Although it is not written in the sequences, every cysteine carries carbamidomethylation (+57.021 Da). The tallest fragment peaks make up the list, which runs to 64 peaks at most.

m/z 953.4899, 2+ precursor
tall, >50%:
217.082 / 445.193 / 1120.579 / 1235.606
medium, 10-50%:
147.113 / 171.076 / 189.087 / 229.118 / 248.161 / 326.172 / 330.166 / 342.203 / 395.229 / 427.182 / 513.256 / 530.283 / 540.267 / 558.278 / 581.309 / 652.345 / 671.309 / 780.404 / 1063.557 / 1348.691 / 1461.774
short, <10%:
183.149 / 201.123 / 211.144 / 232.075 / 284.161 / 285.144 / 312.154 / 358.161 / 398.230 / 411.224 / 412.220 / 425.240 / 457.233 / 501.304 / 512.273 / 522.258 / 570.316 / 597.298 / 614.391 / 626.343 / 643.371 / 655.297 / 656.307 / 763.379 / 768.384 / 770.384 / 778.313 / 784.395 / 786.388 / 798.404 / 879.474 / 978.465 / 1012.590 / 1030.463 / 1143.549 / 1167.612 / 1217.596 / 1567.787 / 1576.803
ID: SELDLLDGPSVQAWFTK (99%)
Mass error: +6.9 ppm
Explained intensity: 78%
Backbone bonds with an ion: 14 of 16
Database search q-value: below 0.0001
Measured neutral mass: 1904.965 Da
Residues the ladder does not order: S1-E2, P9-S10
Assignments:
147.11 y1
189.09 a2
201.12 int. LD-CO
217.08 b2
229.12 int. LD
248.16 y2
284.16 int. PSV
312.15 b3-H2O
330.17 b3
342.20 int. LDL
358.16 int. ELD
395.23 y3
412.22 int. PSVQ
427.18 b4-H2O
445.19 b4
457.23 int. DLLD
530.28 a5
540.27 b5-H2O
558.28 b5
581.31 y4
652.35 y5
763.38 y6-NH3
768.38 b7-H2O
780.40 y6
786.39 b7
879.47 y7
1063.56 y9
1120.58 y10
1217.60 y11-H2O
1235.61 y11
1348.69 y12
1461.77 y13
1576.80 y14

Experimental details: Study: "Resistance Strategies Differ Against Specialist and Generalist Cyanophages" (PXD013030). The sample: organism: Synechococcus; treatment: cyanophage infection. Digestion protease: trypsin. Fragmentation was carried out by HCD, with Q Exactive as the instrument.